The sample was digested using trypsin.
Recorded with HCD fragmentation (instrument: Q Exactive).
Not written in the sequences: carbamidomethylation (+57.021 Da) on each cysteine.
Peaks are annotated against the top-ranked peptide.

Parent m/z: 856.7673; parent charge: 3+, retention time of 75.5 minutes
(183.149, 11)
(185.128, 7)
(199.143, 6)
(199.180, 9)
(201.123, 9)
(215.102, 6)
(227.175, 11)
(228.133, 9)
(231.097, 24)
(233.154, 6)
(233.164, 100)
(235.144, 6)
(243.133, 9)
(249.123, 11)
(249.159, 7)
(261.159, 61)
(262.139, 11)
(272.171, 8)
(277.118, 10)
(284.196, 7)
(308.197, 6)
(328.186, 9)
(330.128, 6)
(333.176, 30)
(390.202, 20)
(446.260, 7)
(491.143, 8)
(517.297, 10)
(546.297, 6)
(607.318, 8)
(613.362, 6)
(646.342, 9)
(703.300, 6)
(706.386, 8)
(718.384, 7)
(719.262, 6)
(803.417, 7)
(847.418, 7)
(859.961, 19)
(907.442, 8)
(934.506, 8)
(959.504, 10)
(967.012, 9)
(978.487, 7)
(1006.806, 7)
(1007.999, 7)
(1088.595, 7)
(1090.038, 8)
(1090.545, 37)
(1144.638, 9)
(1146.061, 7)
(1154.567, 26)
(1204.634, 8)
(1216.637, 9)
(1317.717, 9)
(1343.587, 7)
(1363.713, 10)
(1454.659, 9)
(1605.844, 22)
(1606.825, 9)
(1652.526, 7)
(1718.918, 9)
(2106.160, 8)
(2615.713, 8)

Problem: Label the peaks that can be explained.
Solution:
ion	m/z
y2	262.139
y3	333.176
y4	446.260
y5	517.297
y6	646.342
y9	959.504
y11	1216.637
y12	1363.713
y14	1605.844
y14++	803.417
y15	1718.918
y15++	859.961
y17++	967.012
y19++	1090.038
y20++	1154.567
b2	261.159
b3	390.202
y20-NH3++	1146.061
a2	233.164
internal AI	185.128
internal IL-CO	199.180
internal DV	215.102
internal IL	227.175
internal LE	243.133
internal FE-CO	249.123
internal FE	277.118
internal DVI	328.186
internal DDV	330.128
internal EMDD	491.143

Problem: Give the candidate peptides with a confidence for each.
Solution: LFEMDDVILEFEKEAIEAIADK (0.99)

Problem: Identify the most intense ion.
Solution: The signal at m/z 233.164 corresponds to a2, namely the first 2 residues (LF), charge 1+, minus CO.

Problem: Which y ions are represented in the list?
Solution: y2, y3, y4, y5, y6, y9, y11, y12, y14, y15, y17, y19 and y20.

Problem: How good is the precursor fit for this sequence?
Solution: Theoretical m/z 856.7645; mass error +3.3 ppm.

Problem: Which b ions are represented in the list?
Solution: b2 and b3.